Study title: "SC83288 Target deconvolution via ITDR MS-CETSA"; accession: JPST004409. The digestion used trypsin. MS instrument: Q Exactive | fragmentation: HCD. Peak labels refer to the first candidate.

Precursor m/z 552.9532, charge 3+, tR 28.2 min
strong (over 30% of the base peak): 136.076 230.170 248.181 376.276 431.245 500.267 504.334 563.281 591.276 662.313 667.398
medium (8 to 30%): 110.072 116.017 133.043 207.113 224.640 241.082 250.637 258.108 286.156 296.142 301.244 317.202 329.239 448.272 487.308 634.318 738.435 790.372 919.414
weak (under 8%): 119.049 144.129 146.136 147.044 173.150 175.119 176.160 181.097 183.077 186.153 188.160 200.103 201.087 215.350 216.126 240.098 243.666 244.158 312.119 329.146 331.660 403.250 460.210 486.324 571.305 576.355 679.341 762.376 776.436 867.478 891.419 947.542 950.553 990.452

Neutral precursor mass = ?
1655.838 Da, the result of (m/z minus 1.00728) times 3.

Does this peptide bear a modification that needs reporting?
Yes. What should be reported: a TMT 6/10/11-plex tag on the N-terminus, carbamidomethylation on C3 and a TMT 6/10/11-plex tag on K10.

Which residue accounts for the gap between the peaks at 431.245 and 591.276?
Observed 160.031, residue mass 160.031, matched to cysteine (C) with carbamidomethylation.

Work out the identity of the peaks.
376.28 y1 +K(tmt), 504.33 y2 +Q, 667.40 y3 +Y, 738.44 y4 +A, 867.48 y5 +E, 317.20 b1 +(tmt)-S, 431.25 b2 +N, 591.28 b3 +C(cam), 662.31 b4 +A, 790.37 b5 +Q, 919.41 b6 +E, 990.45 b7 +A, 486.32 y2-H2O, 487.31 y2-NH3, 244.16 y2-NH3 2+, 403.25 a2, 563.28 a3, 634.32 a4, 762.38 a5, 891.42 a6, 183.08 internal-EA-H2O, 200.10 internal-AQ, 201.09 internal-EA, 240.10 internal-QE-H2O, 258.11 internal-QE, 329.15 internal-AQE, 133.04 C(cam) immonium, 136.08 Y immonium, 230.17 cleaved tag

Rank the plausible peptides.
(tmt)-SNC(cam)AQEAYQK(tmt)
Estimated probability: 0.99

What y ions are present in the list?
y1, y2, y3, y4 and y5.